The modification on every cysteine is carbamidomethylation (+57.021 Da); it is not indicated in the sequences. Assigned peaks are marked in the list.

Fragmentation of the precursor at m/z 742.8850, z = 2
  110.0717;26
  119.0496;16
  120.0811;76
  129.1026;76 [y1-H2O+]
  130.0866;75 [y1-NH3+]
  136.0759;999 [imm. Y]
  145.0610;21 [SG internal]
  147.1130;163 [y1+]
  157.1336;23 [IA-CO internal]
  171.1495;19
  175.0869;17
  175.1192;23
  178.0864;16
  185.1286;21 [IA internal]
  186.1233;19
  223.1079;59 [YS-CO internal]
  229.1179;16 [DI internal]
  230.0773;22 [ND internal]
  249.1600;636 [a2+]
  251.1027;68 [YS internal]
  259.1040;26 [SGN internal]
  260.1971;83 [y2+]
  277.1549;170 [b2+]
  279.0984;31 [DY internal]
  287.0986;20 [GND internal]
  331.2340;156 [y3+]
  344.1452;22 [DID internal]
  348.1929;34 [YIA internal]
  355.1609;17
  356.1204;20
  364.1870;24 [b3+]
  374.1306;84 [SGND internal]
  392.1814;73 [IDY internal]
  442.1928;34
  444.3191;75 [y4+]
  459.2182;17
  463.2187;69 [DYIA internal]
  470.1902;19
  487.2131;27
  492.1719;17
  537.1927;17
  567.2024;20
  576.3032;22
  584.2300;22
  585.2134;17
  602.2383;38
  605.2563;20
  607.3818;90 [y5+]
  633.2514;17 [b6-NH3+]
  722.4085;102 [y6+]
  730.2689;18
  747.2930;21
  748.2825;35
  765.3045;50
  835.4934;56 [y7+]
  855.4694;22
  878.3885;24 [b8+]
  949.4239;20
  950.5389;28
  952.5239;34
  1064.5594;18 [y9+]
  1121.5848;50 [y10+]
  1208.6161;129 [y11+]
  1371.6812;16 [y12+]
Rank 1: IYSGNDIDYIAIK (prob. 99%)
Modified residues: none; Precursor error: -0.3 ppm; Intensity explained: 83%; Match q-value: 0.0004; Residues whose order the peaks leave open: N5-D6

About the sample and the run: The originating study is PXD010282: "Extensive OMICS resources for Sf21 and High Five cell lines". The study's record names Spodoptera frugiperda and Trichoplusia ni. Cleavage enzyme: trypsin. The peak lists were processed by MaxQuant, which moves fragments of known charge to their 1+ m/z.